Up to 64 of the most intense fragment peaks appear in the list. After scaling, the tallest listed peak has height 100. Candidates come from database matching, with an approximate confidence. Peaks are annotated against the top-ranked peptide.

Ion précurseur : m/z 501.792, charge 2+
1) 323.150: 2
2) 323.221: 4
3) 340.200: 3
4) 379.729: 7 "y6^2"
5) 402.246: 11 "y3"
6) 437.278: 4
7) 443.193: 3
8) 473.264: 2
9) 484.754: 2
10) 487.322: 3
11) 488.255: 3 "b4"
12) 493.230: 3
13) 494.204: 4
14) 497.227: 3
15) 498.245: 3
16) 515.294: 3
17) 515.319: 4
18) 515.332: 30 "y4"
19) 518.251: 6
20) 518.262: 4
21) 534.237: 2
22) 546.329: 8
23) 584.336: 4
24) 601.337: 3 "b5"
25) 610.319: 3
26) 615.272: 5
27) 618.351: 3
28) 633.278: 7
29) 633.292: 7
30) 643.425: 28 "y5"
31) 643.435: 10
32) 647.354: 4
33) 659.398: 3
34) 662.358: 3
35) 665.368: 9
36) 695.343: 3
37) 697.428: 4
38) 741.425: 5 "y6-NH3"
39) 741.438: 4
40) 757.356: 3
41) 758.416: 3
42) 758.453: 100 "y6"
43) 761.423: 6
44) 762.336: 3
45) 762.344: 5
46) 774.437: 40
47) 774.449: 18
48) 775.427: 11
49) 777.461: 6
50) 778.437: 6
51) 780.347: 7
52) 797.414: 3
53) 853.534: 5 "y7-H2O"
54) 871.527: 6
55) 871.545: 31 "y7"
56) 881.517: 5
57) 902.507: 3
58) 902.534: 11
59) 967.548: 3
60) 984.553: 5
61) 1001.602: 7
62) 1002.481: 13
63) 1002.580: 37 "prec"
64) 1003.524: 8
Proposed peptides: {"MIDKINIR": 0.99}
Modified residues: none
Molecular formula: C43H79N13O12S
Explained intensity: 46%
Bonds covered: 5 of 7
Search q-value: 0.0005
Observed mass: 1001.569 Da
Residues the ladder does not order: N6-R8

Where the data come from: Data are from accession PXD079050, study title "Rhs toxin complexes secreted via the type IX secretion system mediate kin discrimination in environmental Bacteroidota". Organism: Chryseobacterium nematophagum. The digest was prepared with trypsin. Mass spectrometer used: timsTOF HT.